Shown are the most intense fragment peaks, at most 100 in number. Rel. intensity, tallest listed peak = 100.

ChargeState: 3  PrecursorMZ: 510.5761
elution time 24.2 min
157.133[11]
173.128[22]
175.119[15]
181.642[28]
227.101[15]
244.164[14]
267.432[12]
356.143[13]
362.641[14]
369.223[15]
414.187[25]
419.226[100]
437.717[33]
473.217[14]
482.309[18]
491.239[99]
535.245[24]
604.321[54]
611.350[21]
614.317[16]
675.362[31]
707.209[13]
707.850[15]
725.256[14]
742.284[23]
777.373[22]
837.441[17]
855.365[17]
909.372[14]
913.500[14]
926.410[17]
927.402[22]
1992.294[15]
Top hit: QVHDM[+15.9949]DLAIGVC[+57.0215]R [0.90]
Formula: C62H104N20O21S2 | Calculated monoisotopic mass: 1528.7126 Da | Mass error: -4.0 ppm | Residues whose order the peaks leave open: Q1-D6, G10-C12
Peak identities: y1 175.119, b6-H2O++ 362.641, y4 491.239, y5 604.321, y6 675.362, b6-NH3 725.256, b6 742.284, b7 855.365, b8-NH3 909.372, b8 926.410
Further peaks fit a co-eluting peptide: LAPEEIPPR, 2+, precursor 511.29. Ions: y3 369.223, y4 482.309, y5 611.350, y7 837.441

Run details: Organism of origin: Saccharomyces cerevisiae. Digestion protease: trypsin. Acquisition details: instrument Orbitrap Eclipse, fragmentation HCD.